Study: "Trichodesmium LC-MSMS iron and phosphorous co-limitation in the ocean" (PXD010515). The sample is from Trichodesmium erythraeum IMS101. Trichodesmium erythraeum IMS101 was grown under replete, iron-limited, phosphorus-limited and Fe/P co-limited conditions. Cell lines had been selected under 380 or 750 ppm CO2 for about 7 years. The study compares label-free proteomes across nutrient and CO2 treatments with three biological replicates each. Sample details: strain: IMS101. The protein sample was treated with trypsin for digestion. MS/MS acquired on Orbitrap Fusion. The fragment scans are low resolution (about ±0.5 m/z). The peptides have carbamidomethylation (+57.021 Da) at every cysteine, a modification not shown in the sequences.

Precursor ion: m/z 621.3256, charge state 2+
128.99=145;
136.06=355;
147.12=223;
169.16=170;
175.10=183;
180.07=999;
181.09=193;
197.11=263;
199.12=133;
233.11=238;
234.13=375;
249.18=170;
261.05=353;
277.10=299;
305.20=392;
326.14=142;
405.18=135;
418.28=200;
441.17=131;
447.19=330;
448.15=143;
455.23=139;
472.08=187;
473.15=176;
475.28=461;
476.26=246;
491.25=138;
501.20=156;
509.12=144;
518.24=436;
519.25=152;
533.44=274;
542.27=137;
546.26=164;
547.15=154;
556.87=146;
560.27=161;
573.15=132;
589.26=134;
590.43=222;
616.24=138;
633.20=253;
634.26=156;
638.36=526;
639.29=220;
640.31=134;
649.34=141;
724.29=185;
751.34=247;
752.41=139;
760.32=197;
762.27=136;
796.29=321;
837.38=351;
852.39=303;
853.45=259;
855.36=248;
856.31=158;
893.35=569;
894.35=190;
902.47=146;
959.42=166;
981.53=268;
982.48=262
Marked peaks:
y_1 147.12
y_2 234.13
y_3 305.20
y_4 418.28
y_5 475.28
y_6 638.36
y_7 751.34
y_8 852.39
y_9 981.53
b_2 261.05
b_4 491.25
a_2 233.11
Imm-Y 136.06
y_6 13C 639.29
y_7 13C 752.41
First choice: LM(ox)ETLYGIASK
Posterior probability: 99%
Could also be: none in contention
Mods: oxidation on M2; Precursor error: -0.5 ppm; Matched intensity: 29%; Source protein: ABC-1 (Tery_3425, Q10Z03); Position in protein: 332-342; Species: Trichodesmium erythraeum